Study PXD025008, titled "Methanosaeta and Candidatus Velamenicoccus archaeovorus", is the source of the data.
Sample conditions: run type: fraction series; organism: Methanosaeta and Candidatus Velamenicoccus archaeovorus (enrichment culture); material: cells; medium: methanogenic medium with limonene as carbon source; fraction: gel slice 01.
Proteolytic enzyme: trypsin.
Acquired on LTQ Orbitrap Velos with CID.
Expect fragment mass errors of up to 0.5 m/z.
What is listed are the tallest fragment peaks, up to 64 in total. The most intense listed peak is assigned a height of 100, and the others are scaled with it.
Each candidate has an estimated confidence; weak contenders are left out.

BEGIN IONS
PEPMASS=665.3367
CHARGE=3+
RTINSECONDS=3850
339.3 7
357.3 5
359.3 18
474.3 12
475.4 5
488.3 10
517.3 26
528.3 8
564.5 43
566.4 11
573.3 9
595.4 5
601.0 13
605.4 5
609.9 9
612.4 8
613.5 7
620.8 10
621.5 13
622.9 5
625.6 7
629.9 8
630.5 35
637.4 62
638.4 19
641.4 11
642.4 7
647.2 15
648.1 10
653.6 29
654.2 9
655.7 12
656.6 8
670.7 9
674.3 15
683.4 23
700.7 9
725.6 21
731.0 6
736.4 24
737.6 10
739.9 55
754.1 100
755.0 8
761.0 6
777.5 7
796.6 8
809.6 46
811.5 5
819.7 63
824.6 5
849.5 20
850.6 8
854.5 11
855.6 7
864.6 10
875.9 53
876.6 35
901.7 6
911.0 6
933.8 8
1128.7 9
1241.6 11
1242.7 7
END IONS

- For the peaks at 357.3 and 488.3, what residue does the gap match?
  The gap is 131.0, which matches methionine (M), residue mass 131.0.

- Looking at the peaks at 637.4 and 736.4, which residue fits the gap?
  They sit 99.0 apart, and that matches valine (V) (residue mass 99.1).

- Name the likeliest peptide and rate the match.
  QDLMGISREDLVYDIAR 99%

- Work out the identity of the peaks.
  {"y3 +IAR": 359.3, "y4 +D": 474.3, "y5 +Y": 637.4, "y6 +V": 736.4, "y7 +L": 849.5, "y10^2 +RED": 625.6, "y12^2 +IS": 725.6, "y13^2 +G": 754.1, "y14^2 +M": 819.7, "y15^2 +L": 875.9, "y16^2 +D": 933.8, "y16^3": 622.9, "b3 +QDL": 357.3, "b4 +M": 488.3, "b10^2": 573.3, "b11^2 +L": 629.9, "b13^2 +VY": 761.0, "b3-H2O": 339.3, "b5-NH3": 528.3, "b6-NH3": 641.4, "b10-H2O^2": 564.5, "b11-NH3": 1241.6, "b11-H2O^2": 620.8, "b14-H2O^2": 809.6, "a5": 517.3, "y4 isotope": 475.4, "y5 isotope": 638.4, "y6 isotope": 737.6, "y7 isotope": 850.6, "b11-NH3 isotope": 1242.7}

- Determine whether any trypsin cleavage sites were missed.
  Yes, 1: after R8.

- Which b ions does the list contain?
  b3, b4, b10, b11 and b13.